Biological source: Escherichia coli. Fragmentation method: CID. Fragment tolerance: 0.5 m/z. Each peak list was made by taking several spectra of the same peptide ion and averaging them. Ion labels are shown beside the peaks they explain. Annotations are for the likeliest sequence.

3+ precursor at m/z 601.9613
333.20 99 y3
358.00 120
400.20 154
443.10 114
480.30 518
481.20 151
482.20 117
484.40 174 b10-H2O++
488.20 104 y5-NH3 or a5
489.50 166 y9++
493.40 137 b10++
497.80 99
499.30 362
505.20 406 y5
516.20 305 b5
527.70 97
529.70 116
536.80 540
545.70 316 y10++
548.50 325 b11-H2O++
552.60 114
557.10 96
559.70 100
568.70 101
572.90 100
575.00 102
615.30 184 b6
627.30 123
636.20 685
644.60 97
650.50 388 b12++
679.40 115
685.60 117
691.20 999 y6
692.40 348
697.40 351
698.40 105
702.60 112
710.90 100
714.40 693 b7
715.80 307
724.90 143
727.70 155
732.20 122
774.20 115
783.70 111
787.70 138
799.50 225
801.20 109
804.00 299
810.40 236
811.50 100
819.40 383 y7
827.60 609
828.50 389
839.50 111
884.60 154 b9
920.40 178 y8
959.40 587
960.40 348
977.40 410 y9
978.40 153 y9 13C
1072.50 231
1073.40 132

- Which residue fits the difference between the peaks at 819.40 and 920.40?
  A gap of 101.00 fits threonine (T), residue mass 101.05.

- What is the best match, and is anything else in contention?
  #1 MGNNVVVLGTQWGDEGK	0.99

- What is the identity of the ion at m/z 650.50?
  The peak at m/z 650.50 comes from b12++, that is, the first 12 residues (MGNNVVVLGTQW), charge 2+.

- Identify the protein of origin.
  Adenylosuccinate synthetase (purA, P0A7D4), residues 1 to 17.

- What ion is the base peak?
  Peak at m/z 691.20, assigned y6: the last 6 residues (WGDEGK), charge 1+.